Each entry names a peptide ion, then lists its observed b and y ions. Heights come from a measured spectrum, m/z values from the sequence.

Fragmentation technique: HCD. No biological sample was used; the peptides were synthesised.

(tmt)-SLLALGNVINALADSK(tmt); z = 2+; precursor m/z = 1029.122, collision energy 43
317.2022	93	b1
376.2757	23	y1
430.2863	100	b2
463.3078	85	y2
543.3704	88	b3
578.3347	14	y3
614.4075	70	b4
649.3718	15	y4
727.4915	19	b5
762.4559	8	y5
784.5130	15	b6
833.4930	6	y6
898.5559	24	b7
947.5359	7	y7
997.6243	10	b8
1060.6200	4	y8
1110.7084	3	b9
1159.6884	1	y9
1224.7513	3	b10
1295.7885	1	b11
1330.7528	3	y11
1443.8369	1	y12

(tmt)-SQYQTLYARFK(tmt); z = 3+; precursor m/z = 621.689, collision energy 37
317.2022	28	b1
375.7448	11	y4^2+
376.2757	83	y1
445.2608	47	b2
457.2765	12	y5^2+
523.3442	100	y2
564.3423	14	y7^2+
608.3242	47	b3
628.3716	18	y8^2+
670.8616	35	b9^2+
709.9033	41	y9^2+
736.3827	58	b4
750.4824	12	y4
773.9326	38	y10^2+
837.4304	89	b5
913.5457	18	y5
950.5145	49	b6
1026.6298	19	y6
1113.5778	16	b7
1127.6775	17	y7
1184.6149	10	b8
1255.7361	15	y8
1418.7993	13	y9

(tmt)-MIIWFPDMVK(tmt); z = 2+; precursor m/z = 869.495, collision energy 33
361.2107	40	b1
376.2757	45	y1
474.2948	66	b2
475.3441	9	y2
587.3788	78	b3
606.3846	45	y3
721.4116	4	y4
773.4581	52	b4
818.4644	100	y5
920.5266	54	b5
965.5328	49	y6
1132.6062	18	b7
1151.6121	42	y7
1263.6467	7	b8
1264.6962	29	y8
1362.7152	6	b9
1377.7802	13	y9

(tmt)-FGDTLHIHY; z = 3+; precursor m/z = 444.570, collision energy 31
182.0812	20	y1
285.1452	18	y4^2+
319.1401	53	y2
341.6872	3	y5^2+
377.2386	7	b1
392.2110	4	y6^2+
432.2242	12	y3
434.2601	16	b2
450.7425	34	b6^2+
507.2845	6	b7^2+
549.2870	100	b3
569.2831	23	y4
575.8140	3	b8^2+
650.3347	62	b4
682.3671	4	y5
763.4188	56	b5
783.4148	1	y6
900.4777	18	b6
955.4632	2	y8
1013.5618	8	b7

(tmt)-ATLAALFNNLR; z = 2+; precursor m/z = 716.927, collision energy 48
175.1190	62	y1
288.2030	14	y2
301.2073	44	b1
402.2550	60	b2
515.3391	46	b3
516.2889	6	y4
586.3762	91	b4
657.4133	100	b5
663.3573	7	y5
770.4974	31	b6
776.4413	5	y6
847.4785	4	y7
917.5658	5	b7
918.5156	8	y8
1031.5996	7	y9
1132.6473	4	y10

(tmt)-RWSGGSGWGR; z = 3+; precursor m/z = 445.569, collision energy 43
175.1190	100	y1
193.6393	25	b1^2+
209.6135	3	y3^2+
232.1404	60	y2
286.6790	6	b2^2+
330.1950	4	b3^2+
358.7057	2	b4^2+
386.2713	20	b1
387.2164	7	b5^2+
418.2197	35	y3
430.7325	18	b6^2+
459.2432	26	b7^2+
475.2412	67	y4
562.2732	28	y5
580.7936	7	b9^2+
619.2947	25	y6
676.3162	31	y7
763.3482	27	y8
860.4576	3	b6
917.4791	6	b7
949.4275	10	y9

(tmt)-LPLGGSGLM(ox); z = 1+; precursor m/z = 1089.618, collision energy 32
166.0532	5	y1
279.1373	3	y2
336.1588	2	y3
343.2543	100	b1
423.1908	3	y4
440.3070	12	b2
480.2122	2	y5
537.2337	9	y6
553.3911	33	b3
610.4125	19	b4
650.3178	3	y7
667.4340	18	b5
747.3705	53	y8
754.4661	18	b6
811.4875	25	b7
924.5716	32	b8

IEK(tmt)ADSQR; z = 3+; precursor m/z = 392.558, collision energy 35
175.1190	68	y1
243.1339	20	b2
300.6996	4	b3^2+
303.1775	7	y2
390.2096	100	y3
467.2694	90	y6^2+
505.2365	27	y4
531.7907	75	y7^2+
576.2736	32	y5
600.3918	2	b3